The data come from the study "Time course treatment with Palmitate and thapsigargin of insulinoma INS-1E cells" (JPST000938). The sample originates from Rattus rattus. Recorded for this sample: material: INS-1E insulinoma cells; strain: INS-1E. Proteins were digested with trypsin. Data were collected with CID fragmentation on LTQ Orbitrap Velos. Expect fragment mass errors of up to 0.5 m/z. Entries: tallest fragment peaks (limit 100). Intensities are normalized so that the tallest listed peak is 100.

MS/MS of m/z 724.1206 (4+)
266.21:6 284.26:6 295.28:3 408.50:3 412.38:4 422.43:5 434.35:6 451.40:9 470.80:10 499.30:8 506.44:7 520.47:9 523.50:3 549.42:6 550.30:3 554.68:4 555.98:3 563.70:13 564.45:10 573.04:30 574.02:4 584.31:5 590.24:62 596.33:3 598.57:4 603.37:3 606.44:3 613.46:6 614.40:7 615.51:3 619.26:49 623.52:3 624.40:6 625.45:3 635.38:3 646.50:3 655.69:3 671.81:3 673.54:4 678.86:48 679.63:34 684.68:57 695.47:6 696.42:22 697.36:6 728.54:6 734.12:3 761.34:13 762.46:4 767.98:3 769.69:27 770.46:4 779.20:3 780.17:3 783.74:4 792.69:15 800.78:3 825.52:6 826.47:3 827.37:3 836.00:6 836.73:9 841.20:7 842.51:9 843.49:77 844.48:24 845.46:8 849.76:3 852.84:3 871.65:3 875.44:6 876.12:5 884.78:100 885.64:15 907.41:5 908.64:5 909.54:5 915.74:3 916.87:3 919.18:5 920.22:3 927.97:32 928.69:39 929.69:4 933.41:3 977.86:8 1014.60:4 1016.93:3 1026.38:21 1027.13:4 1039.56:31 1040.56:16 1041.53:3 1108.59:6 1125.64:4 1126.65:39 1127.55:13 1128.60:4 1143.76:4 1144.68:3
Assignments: 451.40 -> y1, 614.40 -> y2, 573.04 -> y6 2+, 792.69 -> y10 2+, 836.00 -> y11 2+, 884.78 -> y12 2+, 590.24 -> y12 3+, 927.97 -> y13 2+, 619.26 -> y13 3+, 977.86 -> y14 2+, 1026.38 -> y15 2+, 684.68 -> y15 3+, 549.42 -> b2, 696.42 -> b3, 843.49 -> b4, 470.80 -> b5 2+, 1039.56 -> b6, 520.47 -> b6 2+, 1126.65 -> b7, 769.69 -> b11 2+, 1108.59 -> b7-H2O, 615.51 -> y2 13C, 697.36 -> b3 13C, 844.48 -> b4 13C, 1040.56 -> b6 13C, 1127.55 -> b7 13C
Likeliest peptide: [+304.2054]-EDM[+15.9949]FPVSPSQVPDVHFFYK[+304.2054]
Estimated confidence: confident
Chemical formula: C121[13C]14H197N29[15N]2O37S; Precursor error: -2.9 ppm; Explained intensity: 60%; Bonds covered: 12 of 18; Neutral mass: 2892.453 Da